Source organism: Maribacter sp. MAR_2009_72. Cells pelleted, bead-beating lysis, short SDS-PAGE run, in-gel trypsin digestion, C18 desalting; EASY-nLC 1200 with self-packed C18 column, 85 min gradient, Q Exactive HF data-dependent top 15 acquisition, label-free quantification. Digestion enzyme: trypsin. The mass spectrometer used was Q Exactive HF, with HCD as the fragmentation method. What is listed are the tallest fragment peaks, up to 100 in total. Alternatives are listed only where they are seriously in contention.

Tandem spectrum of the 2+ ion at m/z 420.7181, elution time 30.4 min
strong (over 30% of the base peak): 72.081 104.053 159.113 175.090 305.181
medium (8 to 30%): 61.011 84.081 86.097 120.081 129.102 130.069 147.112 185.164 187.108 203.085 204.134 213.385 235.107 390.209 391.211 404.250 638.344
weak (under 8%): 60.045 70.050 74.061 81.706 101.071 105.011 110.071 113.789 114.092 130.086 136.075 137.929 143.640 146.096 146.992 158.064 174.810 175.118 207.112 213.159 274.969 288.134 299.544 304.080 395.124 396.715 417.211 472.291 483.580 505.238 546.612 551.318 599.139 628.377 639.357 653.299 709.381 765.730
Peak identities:
m/z 147.112: y1 +K
m/z 204.134: y2 +G
m/z 305.181: y3 +T
m/z 404.250: y4 +V
m/z 551.318: y5 +F
m/z 638.344: y6 +S
m/z 709.381: y7 +A
m/z 203.085: b2 +MA
m/z 129.102: y1-18
m/z 130.086: y1-17
m/z 187.108: y2-17
m/z 175.090: a2
m/z 207.112: internal SF-28
m/z 235.107: internal SF
m/z 60.045: Imm-S
m/z 72.081: Imm-V
m/z 74.061: Imm-T
m/z 84.081: Imm-K-17
m/z 104.053: Imm-M
m/z 120.081: Imm-F
Best candidate: MASFVTGK (firm)
Molecular formula: C37H61N9O11S
Mass error: +0.6 ppm
Share of listed intensity explained: 56%
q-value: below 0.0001
Stretches of unproven order: none